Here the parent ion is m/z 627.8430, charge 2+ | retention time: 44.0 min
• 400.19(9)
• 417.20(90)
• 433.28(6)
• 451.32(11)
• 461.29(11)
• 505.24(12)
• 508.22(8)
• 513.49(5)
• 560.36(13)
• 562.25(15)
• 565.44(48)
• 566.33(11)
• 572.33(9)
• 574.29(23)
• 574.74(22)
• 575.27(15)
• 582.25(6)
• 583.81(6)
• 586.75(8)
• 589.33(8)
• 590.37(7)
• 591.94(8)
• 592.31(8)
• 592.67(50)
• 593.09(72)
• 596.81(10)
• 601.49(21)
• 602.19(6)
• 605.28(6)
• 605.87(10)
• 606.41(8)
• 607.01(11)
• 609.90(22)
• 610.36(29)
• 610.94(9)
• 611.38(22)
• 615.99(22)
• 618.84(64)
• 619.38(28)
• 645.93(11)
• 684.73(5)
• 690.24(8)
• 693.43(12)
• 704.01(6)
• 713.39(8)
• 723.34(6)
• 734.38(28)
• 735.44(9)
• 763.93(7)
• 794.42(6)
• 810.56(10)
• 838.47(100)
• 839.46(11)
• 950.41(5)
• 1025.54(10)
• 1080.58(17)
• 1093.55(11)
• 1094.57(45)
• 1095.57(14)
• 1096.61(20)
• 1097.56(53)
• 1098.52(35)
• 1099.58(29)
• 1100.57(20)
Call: (tmtpro)-GVVYDNGAR
Probability: 95%
Also possible: nothing close
Modified residues: a TMTpro tag on the N-terminus
Chemical formula: C48[13C]7H88N14[15N]2O17
Monoisotopic mass: 1253.6689 Da
Explained intensity: 27%
Organism: Streptomyces formicae
Observed mass: 1253.671 Da
Annotated peaks:
ion	m/z
y_4	417.20
y_7	794.42
b_2	461.29
b_3	560.36
b_4	723.34
b_5	838.47
b_8	1080.58
y_4-NH3	400.19
a_2	433.28
p-H2O²⁺	618.84
b_5+i	839.46

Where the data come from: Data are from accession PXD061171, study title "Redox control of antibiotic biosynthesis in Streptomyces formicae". organism=Streptomyces formicae. Sample conditions: material: whole-cell biomass; medium: SFM agar; time: 5 days growth. For digestion, trypsin was used. MS/MS on Orbitrap Eclipse, fragmentation by CID. Fragment m/z values are accurate only to about 0.5.